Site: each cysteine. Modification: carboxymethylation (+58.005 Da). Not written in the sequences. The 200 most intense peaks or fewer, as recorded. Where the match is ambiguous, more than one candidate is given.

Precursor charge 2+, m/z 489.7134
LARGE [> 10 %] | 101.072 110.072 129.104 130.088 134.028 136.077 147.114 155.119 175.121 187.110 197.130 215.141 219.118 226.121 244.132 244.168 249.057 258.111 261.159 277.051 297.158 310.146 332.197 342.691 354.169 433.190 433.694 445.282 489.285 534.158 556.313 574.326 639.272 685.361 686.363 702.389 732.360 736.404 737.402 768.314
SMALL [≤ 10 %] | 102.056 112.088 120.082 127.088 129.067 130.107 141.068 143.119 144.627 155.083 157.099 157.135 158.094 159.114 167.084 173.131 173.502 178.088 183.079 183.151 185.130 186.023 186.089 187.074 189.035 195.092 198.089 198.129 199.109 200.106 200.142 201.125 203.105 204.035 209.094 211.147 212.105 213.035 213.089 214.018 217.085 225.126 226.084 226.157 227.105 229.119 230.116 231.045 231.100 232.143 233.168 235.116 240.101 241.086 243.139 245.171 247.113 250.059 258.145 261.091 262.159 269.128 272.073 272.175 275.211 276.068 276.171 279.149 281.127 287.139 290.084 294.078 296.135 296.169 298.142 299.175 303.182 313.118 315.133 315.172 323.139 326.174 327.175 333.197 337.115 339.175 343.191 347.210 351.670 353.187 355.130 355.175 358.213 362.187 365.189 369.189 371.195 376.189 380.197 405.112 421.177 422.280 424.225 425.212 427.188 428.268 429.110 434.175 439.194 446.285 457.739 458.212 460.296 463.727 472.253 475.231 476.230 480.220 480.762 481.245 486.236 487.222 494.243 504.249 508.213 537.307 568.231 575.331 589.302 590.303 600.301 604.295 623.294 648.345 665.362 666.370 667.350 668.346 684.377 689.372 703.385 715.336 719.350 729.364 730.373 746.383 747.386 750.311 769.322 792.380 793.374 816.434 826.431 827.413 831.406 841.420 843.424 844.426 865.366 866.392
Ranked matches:
* DCQEIANK: very high
Formula: C38H63N11O17S
Monoisotopic mass: 977.4124 Da
Cleavages seen: 6 of 7
From protein: Fibrinogen gamma chain (FGG, A0A8D1JIK3)
Neutral mass: 977.412 Da
Labelled peaks:
m/z 101.072: immonium Q
m/z 102.056: immonium E
m/z 129.104: y1-H2O
m/z 130.088: y1-NH3
m/z 130.107: y1-H2O 13C
m/z 147.114: y1
m/z 244.132: y2-NH3
m/z 249.057: a2
m/z 250.059: a2 13C
m/z 261.159: y2
m/z 262.159: y2 13C
m/z 277.051: b2
m/z 299.175: int. IAN
m/z 315.172: y3-NH3
m/z 332.197: y3
m/z 333.197: y3 13C
m/z 342.691: y6-H2O²⁺
m/z 343.191: y6-H2O²⁺ 13C
m/z 353.187: int. QEI-H2O
m/z 371.195: int. QEI
m/z 405.112: b3
m/z 445.282: y4
m/z 446.285: y4 13C
m/z 534.158: b4
m/z 556.313: y5-H2O
m/z 574.326: y5
m/z 575.331: y5 13C
m/z 684.377: y6-H2O
m/z 685.361: y6-NH3
m/z 686.363: y6-NH3 13C
m/z 702.389: y6
m/z 703.385: y6 13C

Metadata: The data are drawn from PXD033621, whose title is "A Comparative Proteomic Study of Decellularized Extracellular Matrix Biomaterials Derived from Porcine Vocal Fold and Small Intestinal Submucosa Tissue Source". Species of origin: Sus scrofa. Experimental condition: material: small intestinal submucosa; treatment: decellularized (commercial). The digesting enzyme was trypsin. Measurements were performed with Orbitrap Fusion as the instrument.